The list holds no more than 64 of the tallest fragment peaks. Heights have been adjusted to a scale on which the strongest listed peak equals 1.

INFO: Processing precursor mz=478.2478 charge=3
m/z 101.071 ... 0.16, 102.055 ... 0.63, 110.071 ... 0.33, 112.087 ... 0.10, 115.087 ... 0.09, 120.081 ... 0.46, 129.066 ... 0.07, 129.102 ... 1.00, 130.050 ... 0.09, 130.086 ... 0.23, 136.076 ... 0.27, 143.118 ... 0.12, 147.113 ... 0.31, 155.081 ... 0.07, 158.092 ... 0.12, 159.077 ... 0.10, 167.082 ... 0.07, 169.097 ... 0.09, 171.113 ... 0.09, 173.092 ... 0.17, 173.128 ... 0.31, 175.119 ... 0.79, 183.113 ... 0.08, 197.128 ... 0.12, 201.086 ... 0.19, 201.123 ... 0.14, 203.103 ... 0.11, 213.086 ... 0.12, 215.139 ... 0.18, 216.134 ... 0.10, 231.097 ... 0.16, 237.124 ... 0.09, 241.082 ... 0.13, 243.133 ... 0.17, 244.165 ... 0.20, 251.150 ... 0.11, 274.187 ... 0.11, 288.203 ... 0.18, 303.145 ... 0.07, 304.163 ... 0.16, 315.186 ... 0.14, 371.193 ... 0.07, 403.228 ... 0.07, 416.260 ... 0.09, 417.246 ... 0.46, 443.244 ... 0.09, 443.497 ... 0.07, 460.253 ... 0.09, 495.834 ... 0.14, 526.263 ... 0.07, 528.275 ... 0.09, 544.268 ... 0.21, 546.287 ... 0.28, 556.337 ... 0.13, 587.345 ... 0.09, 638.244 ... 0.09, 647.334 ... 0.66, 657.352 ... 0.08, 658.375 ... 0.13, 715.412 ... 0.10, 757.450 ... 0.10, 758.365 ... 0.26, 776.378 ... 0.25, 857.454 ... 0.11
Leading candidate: ASKQELETELER [near certain]
Mods: none
Molecular formula: C59H101N17O24
Error: +0.7 ppm
Intensity explained: 38%
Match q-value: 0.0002
Source protein: Golgin subfamily A member 5 (GOLGA5, Q8TBA6)
Position in protein: 526-537
Taxon: Homo sapiens
Residues the ladder does not order: A1-S2, K3-E5
Fragment ions: 175.119: y1, 304.163: y2, 417.246: y3, 546.287: y4, 647.334: y5, 776.378: y6, 159.077: b2, 544.268: b5, 657.352: b6, 158.092: y1-NH3, 528.275: y4-H2O, 758.365: y6-H2O, 526.263: b5-H2O, 371.193: internal-QEL, 101.071: Q immonium, 102.055: E immonium, 112.087: R-NH3 immonium

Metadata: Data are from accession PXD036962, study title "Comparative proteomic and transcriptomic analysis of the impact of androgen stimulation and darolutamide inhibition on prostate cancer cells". Species: Homo sapiens. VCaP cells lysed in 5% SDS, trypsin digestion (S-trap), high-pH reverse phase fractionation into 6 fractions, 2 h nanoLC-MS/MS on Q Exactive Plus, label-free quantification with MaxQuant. Proteins were subjected to digestion with trypsin. Fragmentation by HCD; spectra measured on Q Exactive Plus.